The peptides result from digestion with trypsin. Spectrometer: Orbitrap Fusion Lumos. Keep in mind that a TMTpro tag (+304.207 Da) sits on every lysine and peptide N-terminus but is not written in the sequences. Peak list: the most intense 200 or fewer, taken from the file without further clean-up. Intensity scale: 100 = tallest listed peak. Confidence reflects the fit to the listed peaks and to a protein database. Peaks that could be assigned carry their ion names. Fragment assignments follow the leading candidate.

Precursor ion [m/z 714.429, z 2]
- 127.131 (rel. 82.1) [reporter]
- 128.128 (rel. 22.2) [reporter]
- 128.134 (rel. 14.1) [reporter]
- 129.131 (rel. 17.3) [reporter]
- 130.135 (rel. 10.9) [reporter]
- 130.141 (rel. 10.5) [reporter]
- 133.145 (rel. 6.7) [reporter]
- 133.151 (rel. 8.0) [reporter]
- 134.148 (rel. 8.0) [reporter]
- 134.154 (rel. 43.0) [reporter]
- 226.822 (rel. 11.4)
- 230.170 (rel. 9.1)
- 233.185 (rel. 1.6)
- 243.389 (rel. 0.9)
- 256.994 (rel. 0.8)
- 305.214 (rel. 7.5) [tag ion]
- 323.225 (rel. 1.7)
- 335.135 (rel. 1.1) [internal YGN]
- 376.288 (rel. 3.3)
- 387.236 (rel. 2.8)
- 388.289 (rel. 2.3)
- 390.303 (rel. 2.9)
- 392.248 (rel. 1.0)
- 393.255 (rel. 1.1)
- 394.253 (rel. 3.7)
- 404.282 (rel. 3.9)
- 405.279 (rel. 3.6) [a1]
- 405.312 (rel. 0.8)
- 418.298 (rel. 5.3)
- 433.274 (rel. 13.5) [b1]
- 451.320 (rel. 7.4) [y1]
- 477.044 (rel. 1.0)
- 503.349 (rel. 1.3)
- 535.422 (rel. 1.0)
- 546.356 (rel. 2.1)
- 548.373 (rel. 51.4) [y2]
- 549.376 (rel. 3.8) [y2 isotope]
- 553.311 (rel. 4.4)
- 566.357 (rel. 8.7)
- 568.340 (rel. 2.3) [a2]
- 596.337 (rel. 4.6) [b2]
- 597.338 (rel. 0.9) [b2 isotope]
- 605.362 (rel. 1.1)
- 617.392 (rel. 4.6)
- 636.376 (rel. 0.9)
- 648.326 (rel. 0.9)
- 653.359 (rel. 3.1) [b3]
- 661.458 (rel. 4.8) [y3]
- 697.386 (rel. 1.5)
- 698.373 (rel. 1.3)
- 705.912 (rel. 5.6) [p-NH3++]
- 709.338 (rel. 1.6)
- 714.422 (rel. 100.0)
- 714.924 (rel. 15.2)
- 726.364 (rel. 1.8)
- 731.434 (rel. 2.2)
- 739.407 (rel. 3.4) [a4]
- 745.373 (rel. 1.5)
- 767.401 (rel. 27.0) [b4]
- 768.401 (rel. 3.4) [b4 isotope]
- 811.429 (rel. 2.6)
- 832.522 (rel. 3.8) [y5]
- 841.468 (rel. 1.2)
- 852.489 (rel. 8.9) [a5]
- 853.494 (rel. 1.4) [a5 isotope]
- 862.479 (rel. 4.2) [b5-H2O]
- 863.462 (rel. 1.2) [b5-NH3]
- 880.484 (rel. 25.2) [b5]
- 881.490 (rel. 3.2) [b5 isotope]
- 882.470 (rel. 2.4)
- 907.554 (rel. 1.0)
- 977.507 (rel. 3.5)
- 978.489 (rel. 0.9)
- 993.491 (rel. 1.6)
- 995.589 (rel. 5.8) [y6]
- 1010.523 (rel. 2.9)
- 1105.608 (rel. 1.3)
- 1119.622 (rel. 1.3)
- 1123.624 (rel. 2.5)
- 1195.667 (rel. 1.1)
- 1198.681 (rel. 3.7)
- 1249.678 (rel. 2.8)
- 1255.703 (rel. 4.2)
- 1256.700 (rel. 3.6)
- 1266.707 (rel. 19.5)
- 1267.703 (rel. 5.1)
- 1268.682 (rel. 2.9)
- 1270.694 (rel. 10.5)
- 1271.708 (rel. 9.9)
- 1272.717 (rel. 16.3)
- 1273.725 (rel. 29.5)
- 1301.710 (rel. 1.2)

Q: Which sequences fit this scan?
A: QYGNIPK - 99%

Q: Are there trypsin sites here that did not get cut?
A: No missed sites.

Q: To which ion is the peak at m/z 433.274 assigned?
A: The annotation at m/z 433.274 is b1, which stands for the first residue (Q), charge 1+.

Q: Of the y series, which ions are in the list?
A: y1, y2, y3, y5 and y6.

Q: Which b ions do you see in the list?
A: b1, b2, b3, b4 and b5.